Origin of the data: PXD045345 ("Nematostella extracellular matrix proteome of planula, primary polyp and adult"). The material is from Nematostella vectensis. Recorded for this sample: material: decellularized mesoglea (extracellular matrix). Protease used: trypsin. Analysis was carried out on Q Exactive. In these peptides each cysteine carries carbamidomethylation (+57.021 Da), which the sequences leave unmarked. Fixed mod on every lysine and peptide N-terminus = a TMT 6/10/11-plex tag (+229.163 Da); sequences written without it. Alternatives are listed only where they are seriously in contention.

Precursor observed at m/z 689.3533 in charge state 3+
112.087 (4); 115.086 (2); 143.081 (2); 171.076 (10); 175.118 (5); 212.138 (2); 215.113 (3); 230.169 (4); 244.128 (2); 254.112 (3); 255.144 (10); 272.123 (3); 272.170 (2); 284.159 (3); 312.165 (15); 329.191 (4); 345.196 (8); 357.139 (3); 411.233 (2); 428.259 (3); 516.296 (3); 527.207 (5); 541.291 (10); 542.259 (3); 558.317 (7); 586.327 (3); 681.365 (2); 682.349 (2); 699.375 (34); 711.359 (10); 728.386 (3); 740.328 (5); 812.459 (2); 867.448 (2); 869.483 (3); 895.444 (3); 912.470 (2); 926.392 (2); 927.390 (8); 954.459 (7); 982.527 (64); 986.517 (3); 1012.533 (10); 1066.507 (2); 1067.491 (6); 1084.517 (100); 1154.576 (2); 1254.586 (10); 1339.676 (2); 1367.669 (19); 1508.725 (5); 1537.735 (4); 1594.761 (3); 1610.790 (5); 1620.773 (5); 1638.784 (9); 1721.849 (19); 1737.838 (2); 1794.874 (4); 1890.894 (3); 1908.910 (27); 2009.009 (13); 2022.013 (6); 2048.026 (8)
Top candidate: DGRP(ox)GPSGDP(ox)GLP(ox)GTVGPR
Posterior probability: 75%
Ion assignments: 112.087: imm R-NH3 | 143.081: int P(ox)G-CO | 171.076: int P(ox)G | 175.118: y1 | 230.169: whole tag | 254.112: int P(ox)GT-H2O | 255.144: y2-NH3 | 272.123: int P(ox)GT | 272.170: y2 | 284.159: int P(ox)GL | 312.165: y3-NH3 | 329.191: y3 | 345.196: b1 | 357.139: int PSGD | 411.233: y4-NH3 | 428.259: y4 | 527.207: int P(ox)GPSGD | 541.291: b3-NH3 | 558.317: b3 | 586.327: y6 | 681.365: y7-H2O | 682.349: y7-NH3 | 699.375: y7 | 711.359: b5-NH3 | 728.386: b5 | 812.459: y8 | 869.483: y9 | 895.444: b7-NH3 | 912.470: b7 | 982.527: y10 | 1066.507: b9-H2O | 1067.491: b9-NH3 | 1084.517: b9 | 1154.576: y12 | 1254.586: b11 | 1339.676: a12 | 1367.669: b12 | 1508.725: y16 | 1537.735: b14 | 1610.790: a15 | 1620.773: b15-H2O | 1638.784: b15 | 1721.849: y18 | 1737.838: b16 | 1794.874: b17